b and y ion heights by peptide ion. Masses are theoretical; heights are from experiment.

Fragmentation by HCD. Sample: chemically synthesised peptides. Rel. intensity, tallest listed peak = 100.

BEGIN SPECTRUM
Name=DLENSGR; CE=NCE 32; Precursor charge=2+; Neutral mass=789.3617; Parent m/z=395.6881
m/z (Th)	I(rel) (%)	label
175.119	15.7	y1
229.118	17.5	b2
232.140	6.9	y2
319.172	10.1	y3
433.215	61.8	y4
562.258	100.0	y5
END SPECTRUM

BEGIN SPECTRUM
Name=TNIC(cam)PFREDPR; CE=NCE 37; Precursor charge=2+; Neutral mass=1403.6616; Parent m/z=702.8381
m/z (Th)	I(rel) (%)	label
175.119	23.3	y1
216.098	6.9	b2
272.172	100.0	y2
329.182	3.4	b3
489.213	0.8	b4
733.334	0.6	b6
889.435	1.9	b7
916.464	0.5	y7
1018.477	2.5	b8
1133.504	42.9	b9
END SPECTRUM

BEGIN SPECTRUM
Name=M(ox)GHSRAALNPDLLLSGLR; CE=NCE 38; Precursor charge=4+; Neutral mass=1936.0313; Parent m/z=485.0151
m/z (Th)	I(rel) (%)	label
175.119	29.2	y1
288.203	2.8	y2
328.650	5.9	b6^2
342.123	2.3	b3
345.224	16.5	y3
351.175	2.0	b10^3
364.169	22.6	b7^2
420.711	20.4	b8^2
432.257	93.7	y4
477.732	100.0	b9^2
526.259	4.0	b10^2
545.341	91.9	y5
583.772	84.7	b11^2
585.256	1.9	b5
640.314	7.9	b12^2
658.425	28.1	y6
727.330	11.7	b7
771.509	6.9	y7
825.425	5.8	b16^2
840.414	20.3	b8
954.457	25.2	b9
1166.537	10.3	b11
1279.621	1.9	b12
END SPECTRUM

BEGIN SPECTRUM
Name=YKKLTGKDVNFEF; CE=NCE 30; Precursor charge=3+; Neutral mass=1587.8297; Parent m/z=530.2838
m/z (Th)	I(rel) (%)	label
166.086	100.0	y1
292.166	10.4	b2
467.771	4.2	b8^2
517.306	7.3	b9^2
533.345	5.9	b4
574.327	24.2	b10^2
647.861	42.6	b11^2
712.383	29.8	b12^2
713.390	13.8	y12^2
END SPECTRUM

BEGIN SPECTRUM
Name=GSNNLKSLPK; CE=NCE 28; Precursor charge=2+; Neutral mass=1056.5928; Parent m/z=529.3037
m/z (Th)	I(rel) (%)	label
145.061	6.1	b2
147.113	9.4	y1
244.166	100.0	y2
259.104	2.1	b3
351.182	0.2	b7^2
357.250	6.9	y3
373.147	8.1	b4
400.255	5.5	y7^2
407.725	0.6	b8^2
444.282	21.4	y4
456.251	1.9	b9^2
457.277	28.1	y8^2
486.231	13.8	b5
500.793	17.9	y9^2
572.377	26.0	y5
614.326	2.7	b6
685.461	14.4	y6
701.358	7.1	b7
799.504	10.6	y7
814.442	34.4	b8
911.495	1.3	b9
913.547	6.3	y8
END SPECTRUM

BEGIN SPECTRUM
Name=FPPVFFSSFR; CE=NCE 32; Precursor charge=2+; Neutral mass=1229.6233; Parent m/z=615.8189
m/z (Th)	I(rel) (%)	label
175.119	3.0	y1
245.128	17.5	b2
322.187	0.5	y2
342.181	2.0	b3
409.219	0.8	y3
441.250	3.3	b4
493.758	11.1	y8^2
496.251	3.8	y4
542.285	63.1	y9^2
588.318	1.1	b5
643.320	7.3	y5
790.388	21.5	y6
889.457	8.0	y7
986.509	100.0	y8
1083.562	1.7	y9
END SPECTRUM

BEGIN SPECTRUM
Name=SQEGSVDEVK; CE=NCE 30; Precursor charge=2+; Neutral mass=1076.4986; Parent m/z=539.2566
m/z (Th)	I(rel) (%)	label
147.113	10.6	y1
216.098	77.4	b2
246.181	9.9	y2
345.140	12.3	b3
375.224	6.7	y3
489.194	1.3	b5
490.251	11.9	y4
495.741	2.8	y9^2
589.319	7.4	y5
676.351	9.0	y6
733.373	56.2	y7
862.415	100.0	y8
END SPECTRUM

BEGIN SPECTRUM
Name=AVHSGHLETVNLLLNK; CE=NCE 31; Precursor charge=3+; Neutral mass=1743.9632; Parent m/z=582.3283
m/z (Th)	I(rel) (%)	label
147.113	50.0	y1
171.113	26.6	b2
244.166	12.0	y4^2
261.156	52.3	y2
295.146	24.5	b6^2
308.172	22.1	b3
351.688	28.6	b7^2
374.240	32.4	y3
395.204	15.5	b4
416.209	52.4	b8^2
452.225	6.9	b5
466.733	43.8	b9^2
487.324	27.2	y4
516.267	14.0	b10^2
573.289	100.0	b11^2
589.284	47.3	b6
600.408	15.2	y5
629.831	50.9	b12^2
686.373	12.4	b13^2
702.368	8.1	b7
714.451	58.3	y6
719.407	29.2	y13^2
787.936	55.4	y14^2
813.519	26.6	y7
914.567	47.7	y8
1043.609	27.2	y9
END SPECTRUM

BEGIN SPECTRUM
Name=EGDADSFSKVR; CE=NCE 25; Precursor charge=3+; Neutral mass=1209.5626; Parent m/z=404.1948
m/z (Th)	I(rel) (%)	label
175.119	4.8	y1
187.071	7.9	b2
201.645	1.2	y3^2
245.161	5.7	y4^2
274.187	6.9	y2
302.098	2.8	b3
318.695	13.5	y5^2
362.211	57.7	y6^2
402.282	6.2	y3
419.725	100.0	y7^2
455.243	68.6	y8^2
489.314	28.0	y4
512.757	39.0	y9^2
541.267	22.6	y10^2
636.383	9.4	y5
723.415	7.5	y6
838.442	4.0	y7
909.479	0.5	y8
END SPECTRUM

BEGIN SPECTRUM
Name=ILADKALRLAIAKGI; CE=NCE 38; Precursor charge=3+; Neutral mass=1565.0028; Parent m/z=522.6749
m/z (Th)	I(rel) (%)	label
132.102	34.4	y1
159.113	1.7	y3^2
189.123	49.8	y2
227.175	93.5	b2
298.213	10.0	b3
317.218	100.0	y3
388.255	40.2	y4
413.239	4.9	b4
441.282	22.0	b8^2
477.827	8.7	y9^2
497.824	2.4	b9^2
501.340	8.9	y5
513.345	25.7	y10^2
533.343	23.0	b10^2
572.377	4.6	y6
577.393	50.7	y11^2
589.885	4.2	b11^2
612.372	5.1	b6
625.403	2.7	b12^2
634.906	35.5	y12^2
670.425	98.1	y13^2
685.461	2.1	y7
689.451	2.9	b13^2
717.961	10.5	b14^2
726.967	39.8	y14^2
841.562	10.0	y8
881.557	19.0	b8
954.646	18.4	y9
1025.683	24.5	y10
1065.678	25.8	b10
1178.762	3.7	b11
1249.799	3.9	b12
1268.805	4.5	y12
END SPECTRUM

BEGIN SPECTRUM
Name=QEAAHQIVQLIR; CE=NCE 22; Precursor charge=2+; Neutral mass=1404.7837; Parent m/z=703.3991
m/z (Th)	I(rel) (%)	label
175.119	81.6	y1
258.108	37.1	b2
288.203	29.3	y2
329.146	22.2	b3
400.183	20.1	b4
503.811	51.9	y8^2
529.346	31.2	y4
537.242	36.3	b5
539.330	20.2	y9^2
574.849	90.3	y10^2
665.300	59.8	b6
741.498	62.2	y6
869.557	100.0	y7
877.453	32.0	b8
1006.616	75.1	y8
1077.653	25.0	y9
1231.679	28.3	b11
END SPECTRUM

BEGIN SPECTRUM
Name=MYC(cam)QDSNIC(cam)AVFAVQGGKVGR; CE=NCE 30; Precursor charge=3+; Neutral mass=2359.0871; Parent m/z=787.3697
m/z (Th)	I(rel) (%)	label
175.119	10.2	y1
232.140	26.5	y2
295.111	54.1	b2
331.209	18.5	y3
455.142	39.9	b3
509.793	23.5	y10^2
573.347	58.7	y6
674.861	46.9	y13^2
698.227	12.9	b5
701.405	75.0	y7
731.403	38.6	y14^2
788.425	53.6	y15^2
800.474	72.4	y8
831.941	57.9	y16^2
871.511	76.1	y9
889.454	91.2	y17^2
953.484	60.6	y18^2
1018.579	100.0	y10
1033.499	88.6	y19^2
1115.031	14.8	y20^2
1117.648	31.1	y11
1188.685	27.6	y12
1348.715	48.8	y13
END SPECTRUM